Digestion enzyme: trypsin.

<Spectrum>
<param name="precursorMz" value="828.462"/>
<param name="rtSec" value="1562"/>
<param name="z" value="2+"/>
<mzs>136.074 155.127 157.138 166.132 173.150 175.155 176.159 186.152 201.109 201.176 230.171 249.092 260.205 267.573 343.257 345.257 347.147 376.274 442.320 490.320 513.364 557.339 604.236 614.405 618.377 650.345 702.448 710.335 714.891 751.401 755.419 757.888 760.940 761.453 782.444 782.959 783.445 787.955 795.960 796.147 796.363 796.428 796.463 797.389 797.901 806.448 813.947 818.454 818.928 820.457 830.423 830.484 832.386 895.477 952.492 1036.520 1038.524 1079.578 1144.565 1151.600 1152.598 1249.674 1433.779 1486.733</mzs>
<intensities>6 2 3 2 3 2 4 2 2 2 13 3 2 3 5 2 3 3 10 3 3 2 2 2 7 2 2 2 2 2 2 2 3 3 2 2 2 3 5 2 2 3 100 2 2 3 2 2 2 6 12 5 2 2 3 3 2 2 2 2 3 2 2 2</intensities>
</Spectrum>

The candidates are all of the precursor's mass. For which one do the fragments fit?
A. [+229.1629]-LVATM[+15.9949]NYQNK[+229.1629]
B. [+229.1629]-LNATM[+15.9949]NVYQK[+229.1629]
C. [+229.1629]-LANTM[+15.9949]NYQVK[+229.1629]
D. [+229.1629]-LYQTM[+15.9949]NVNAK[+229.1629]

Select A ([+229.1629]-LVATM[+15.9949]NYQNK[+229.1629]). Matched b and y ions per candidate: 9 for A, 3 for B, 2 for C and 2 for D.

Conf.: very high, 99%
Peak identities: 136.07 -> imm(Y) | 230.17 -> tag ion | 343.26 -> b1+ | 376.27 -> y1+ | 442.32 -> b2+ | 490.32 -> y2+ | 513.36 -> b3+ | 614.41 -> b4+ | 618.38 -> y3+ | 761.45 -> b5+ | 796.46 -> parent-CH4SO++ | 895.48 -> y5+ | 1249.67 -> y9-CH4SO+